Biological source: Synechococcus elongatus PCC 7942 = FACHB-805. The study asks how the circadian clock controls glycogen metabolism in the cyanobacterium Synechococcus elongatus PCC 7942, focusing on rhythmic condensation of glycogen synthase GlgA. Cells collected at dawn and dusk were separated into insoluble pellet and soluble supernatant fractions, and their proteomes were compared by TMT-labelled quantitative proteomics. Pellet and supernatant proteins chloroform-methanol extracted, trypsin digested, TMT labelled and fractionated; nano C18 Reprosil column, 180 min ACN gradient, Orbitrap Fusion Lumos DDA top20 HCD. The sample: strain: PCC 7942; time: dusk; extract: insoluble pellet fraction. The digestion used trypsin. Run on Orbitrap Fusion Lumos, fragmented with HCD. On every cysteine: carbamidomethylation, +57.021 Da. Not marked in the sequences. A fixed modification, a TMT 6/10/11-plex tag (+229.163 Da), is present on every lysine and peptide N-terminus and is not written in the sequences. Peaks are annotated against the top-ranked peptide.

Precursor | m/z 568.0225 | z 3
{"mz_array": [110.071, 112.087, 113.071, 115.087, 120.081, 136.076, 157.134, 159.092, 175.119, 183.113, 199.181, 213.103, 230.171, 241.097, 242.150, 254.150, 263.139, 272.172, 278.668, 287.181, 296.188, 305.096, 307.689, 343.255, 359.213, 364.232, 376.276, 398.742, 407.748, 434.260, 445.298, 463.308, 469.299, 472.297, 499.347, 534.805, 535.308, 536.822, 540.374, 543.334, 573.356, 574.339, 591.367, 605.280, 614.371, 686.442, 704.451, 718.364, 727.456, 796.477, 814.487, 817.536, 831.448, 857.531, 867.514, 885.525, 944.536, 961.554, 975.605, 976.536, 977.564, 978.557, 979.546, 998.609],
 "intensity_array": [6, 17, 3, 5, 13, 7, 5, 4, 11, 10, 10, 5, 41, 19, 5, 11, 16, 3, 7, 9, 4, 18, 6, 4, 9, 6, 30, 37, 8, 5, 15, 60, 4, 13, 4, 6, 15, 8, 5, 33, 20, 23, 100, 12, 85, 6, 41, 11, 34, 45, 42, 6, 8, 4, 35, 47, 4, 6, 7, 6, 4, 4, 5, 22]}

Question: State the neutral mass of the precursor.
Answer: 1701.046 Da, the result of (m/z minus 1.00728) times 3.

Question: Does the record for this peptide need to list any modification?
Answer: No, none.

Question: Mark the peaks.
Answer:
mz,ion
376.276,y1
463.308,y2
591.367,y3
296.188,y3++
704.451,y4
817.536,y5
975.605,y7
359.213,b1
472.297,b2
543.334,b3
614.371,b4
727.456,b5
814.487,b6
885.525,b7
998.609,b8
445.298,y2-H2O
573.356,y3-H2O
574.339,y3-NH3
287.181,y3-H2O++
686.442,y4-H2O
796.477,b6-H2O
867.514,b7-H2O
857.531,a7
242.150,int. IQ
230.171,whole tag

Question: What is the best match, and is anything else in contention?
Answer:
  EIAALSALIQSK (high, 99%)

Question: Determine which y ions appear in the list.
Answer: y1, y2, y3, y4, y5 and y7.

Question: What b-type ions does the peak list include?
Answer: b1, b2, b3, b4, b5, b6, b7 and b8.

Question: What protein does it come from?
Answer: Diguanylate cyclase (GGDEF domain) (Synpcc7942_1298, Q31NP1), residues 136 to 147 (other genes whose proteins hold it: 1).